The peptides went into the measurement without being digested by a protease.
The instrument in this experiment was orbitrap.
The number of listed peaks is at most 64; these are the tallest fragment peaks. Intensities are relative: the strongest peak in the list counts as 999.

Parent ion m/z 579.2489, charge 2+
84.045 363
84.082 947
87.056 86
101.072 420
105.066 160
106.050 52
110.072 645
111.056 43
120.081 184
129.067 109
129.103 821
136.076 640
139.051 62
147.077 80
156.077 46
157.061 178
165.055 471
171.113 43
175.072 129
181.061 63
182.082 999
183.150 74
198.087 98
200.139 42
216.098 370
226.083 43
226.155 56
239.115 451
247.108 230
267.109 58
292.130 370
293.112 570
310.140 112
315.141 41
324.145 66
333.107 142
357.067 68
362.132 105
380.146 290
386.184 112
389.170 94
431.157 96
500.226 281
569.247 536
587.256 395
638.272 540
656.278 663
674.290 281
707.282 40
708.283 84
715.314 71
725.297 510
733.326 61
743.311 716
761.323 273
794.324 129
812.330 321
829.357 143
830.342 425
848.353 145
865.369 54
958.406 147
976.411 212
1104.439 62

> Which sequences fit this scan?
1. HTFNSSSSQY (very strong, 99%)

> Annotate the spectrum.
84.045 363 immonium Q-NH3
84.082 947 unknown
87.056 86 immonium N
101.072 420 immonium Q
105.066 160 unknown
106.050 52 unknown
110.072 645 immonium H
111.056 43 unknown
120.081 184 immonium F
129.067 109 unknown
129.103 821 unknown
136.076 640 immonium Y
139.051 62 unknown
147.077 80 internal SS-CO
156.077 46 unknown
157.061 178 internal SS-H2O
165.055 471 unknown
171.113 43 unknown
175.072 129 internal SS
181.061 63 unknown
182.082 999 y1
183.150 74 unknown
198.087 98 internal SQ-H2O
200.139 42 unknown
216.098 370 internal SQ
226.083 43 unknown
226.155 56 unknown
239.115 451 b2
247.108 230 unknown
267.109 58 unknown
292.130 370 y2-H2O
293.112 570 y2-NH3
310.140 112 y2
315.141 41 unknown
324.145 66 unknown
333.107 142 unknown
357.067 68 unknown
362.132 105 unknown
380.146 290 y3-NH3
386.184 112 b3
389.170 94 unknown
431.157 96 unknown
500.226 281 b4
569.247 536 b5-H2O
587.256 395 b5
638.272 540 unknown
656.278 663 b6-H2O
674.290 281 b6
707.282 40 unknown
708.283 84 unknown
715.314 71 unknown
725.297 510 unknown
733.326 61 a7
743.311 716 b7-H2O
761.323 273 b7
794.324 129 unknown
812.330 321 unknown
829.357 143 unknown
830.342 425 b8-H2O
848.353 145 b8
865.369 54 unknown
958.406 147 b9-H2O
976.411 212 b9
1104.439 62 unknown

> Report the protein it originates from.
GRB2-associated-binding protein 2 (GAB2, Q9UQC2), residues 554 to 563.

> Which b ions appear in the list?
b2, b3, b4, b5, b6, b7, b8 and b9.

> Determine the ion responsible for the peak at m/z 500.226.
The annotation at m/z 500.226 is b4, which stands for the first 4 residues (HTFN), charge 1+.

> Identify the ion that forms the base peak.
Ion y1 is the peak at m/z 182.082: the last residue (Y), charge 1+.